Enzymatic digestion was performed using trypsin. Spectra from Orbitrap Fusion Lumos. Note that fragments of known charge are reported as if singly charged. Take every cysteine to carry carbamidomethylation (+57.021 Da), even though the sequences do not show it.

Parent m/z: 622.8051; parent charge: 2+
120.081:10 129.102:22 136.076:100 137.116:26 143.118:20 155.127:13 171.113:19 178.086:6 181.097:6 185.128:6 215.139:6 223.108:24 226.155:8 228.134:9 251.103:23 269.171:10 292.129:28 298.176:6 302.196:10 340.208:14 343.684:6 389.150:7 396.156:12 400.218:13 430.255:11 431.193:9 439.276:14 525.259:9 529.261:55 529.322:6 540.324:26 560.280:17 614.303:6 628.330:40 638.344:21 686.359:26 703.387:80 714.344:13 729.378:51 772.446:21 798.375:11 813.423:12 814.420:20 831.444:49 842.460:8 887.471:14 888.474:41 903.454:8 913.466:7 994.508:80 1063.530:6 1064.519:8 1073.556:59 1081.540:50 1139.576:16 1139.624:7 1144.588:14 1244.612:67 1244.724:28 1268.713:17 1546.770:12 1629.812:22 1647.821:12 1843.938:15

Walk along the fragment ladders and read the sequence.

Since the precursor at m/z 622.8051 has charge 2+, its neutral mass is 1243.596 Da.

y ladder from the C-terminus, baseline water + proton = 19.018:
y1 155.127: +136.109 = K(+8.01)
y2 269.171: +114.044 = N
y3 340.208: +71.037 = A
y4 439.276: +99.068 = V
y5 540.324: +101.048 = T
y6 703.387: +163.063 = Y
y7 831.444: +128.057 = Q
y8 994.508: +163.064 = Y
y9 1081.540: +87.032 = S
The gap from the last y ion to the whole peptide (MH+) is 163.06, which corresponds to Y

The matched sequence, YSYQYTVANK[Label:13C(6)15N(2)], has a theoretical mass of 1243.596 Da.

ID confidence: very high, 99%
Fragment ions: Imm-Y (136.08), y6 (703.39), y8 (994.51), prec (1244.61), y9 (1081.54), y7 (831.44), int YQ (292.13), y5 (540.32), y1-18 (137.12), y6-17 (686.36), a2 (223.11), b2 (251.10), y7-17 (814.42), int VA-28 (143.12), int VA (171.11), y4 (439.28), y3 (340.21), y1 (155.13), b3-18 (396.16), y2 (269.17), y9-17 (1064.52), y9-18 (1063.53), y6-17^2 (343.68)